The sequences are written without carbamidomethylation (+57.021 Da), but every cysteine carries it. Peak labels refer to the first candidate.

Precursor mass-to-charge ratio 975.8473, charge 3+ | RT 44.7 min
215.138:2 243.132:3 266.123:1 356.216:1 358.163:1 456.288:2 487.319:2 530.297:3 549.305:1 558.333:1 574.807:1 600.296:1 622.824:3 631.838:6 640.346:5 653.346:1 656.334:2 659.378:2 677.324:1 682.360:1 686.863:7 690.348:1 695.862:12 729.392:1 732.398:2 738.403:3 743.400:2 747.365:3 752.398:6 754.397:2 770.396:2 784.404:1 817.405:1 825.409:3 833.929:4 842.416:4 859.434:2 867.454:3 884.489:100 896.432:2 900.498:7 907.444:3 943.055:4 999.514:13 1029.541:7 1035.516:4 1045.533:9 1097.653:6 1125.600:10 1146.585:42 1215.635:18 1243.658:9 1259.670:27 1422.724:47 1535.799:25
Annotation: 215.14 a2+, 243.13 b2+, 266.12 internal HQ, 356.22 b3+, 558.33 y5+, 600.30 b5+, 622.82 b11-H2O++, 631.84 b11++, 659.38 y6+, 686.86 b12-H2O++, 695.86 b12++, 743.40 b13-H2O++, 752.40 b13++, 770.40 y7-NH3+, 825.41 b7-NH3+, 833.93 b14++, 842.42 b7+, 867.45 y8-NH3+, 884.49 y8+, 999.51 y9+, 1125.60 b10+, 1146.59 y10+, 1259.67 y11+, 1422.72 y12+, 1535.80 y13+
Sequence: ELLEDKNLAVHQLYIFDPQTQLAAR
Certainty: 99%
PTMs: none; Precursor error: -6.7 ppm; Matched intensity: 75%; Backbone bonds with an ion: 14 of 24; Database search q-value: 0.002; Precursor neutral mass: 2924.520 Da

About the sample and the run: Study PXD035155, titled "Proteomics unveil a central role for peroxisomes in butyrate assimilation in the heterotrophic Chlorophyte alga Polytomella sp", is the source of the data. The sample analysed here came from Polytomella sp. SAG 198.80. Recorded for this sample: strain: SAG 198.80; material: cells; medium: HAP medium with acetate (1 gC/L); time: exponential growth phase. The sample was digested using trypsin. Acquired on Q Exactive HF.